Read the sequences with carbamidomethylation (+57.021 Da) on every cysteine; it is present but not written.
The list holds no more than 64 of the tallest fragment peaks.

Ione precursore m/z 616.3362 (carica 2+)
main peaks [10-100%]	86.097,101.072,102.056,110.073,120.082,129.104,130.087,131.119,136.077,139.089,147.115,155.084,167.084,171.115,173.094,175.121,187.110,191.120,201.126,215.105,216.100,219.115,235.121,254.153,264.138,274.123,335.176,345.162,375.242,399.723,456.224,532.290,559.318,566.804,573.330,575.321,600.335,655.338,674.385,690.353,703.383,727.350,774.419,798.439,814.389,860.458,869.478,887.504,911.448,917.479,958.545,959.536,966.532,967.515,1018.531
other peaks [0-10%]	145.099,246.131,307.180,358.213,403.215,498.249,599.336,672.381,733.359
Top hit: LCAIAQAESLR
Reliability: secure, 99%
Modified residues: only the fixed ones
Molecular formula: C51H90N16O17S
Intensity explained: 26%
Measured neutral mass: 1230.658 Da
Cleavage: one end was not made by the enzyme
Residues the ladder does not order: L1-C2, A7-E8, S9-L10
Ions assigned:
mz,ion
86.097,L/I immonium
774.419,y7
958.545,y9
175.121,y1
345.162,b3
375.242,y3
274.123,b2
887.504,y8
703.383,y6
575.321,y5
102.056,E immonium
101.072,Q immonium
246.131,a2
358.213,y3-NH3

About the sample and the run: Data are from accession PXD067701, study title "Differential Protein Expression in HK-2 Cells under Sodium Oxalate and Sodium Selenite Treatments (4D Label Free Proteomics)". Species of origin: Homo sapiens. Experimental condition: strain: HK-2; material: cells. For digestion, trypsin was used. MS2 spectra: HCD, acquired on Q Exactive.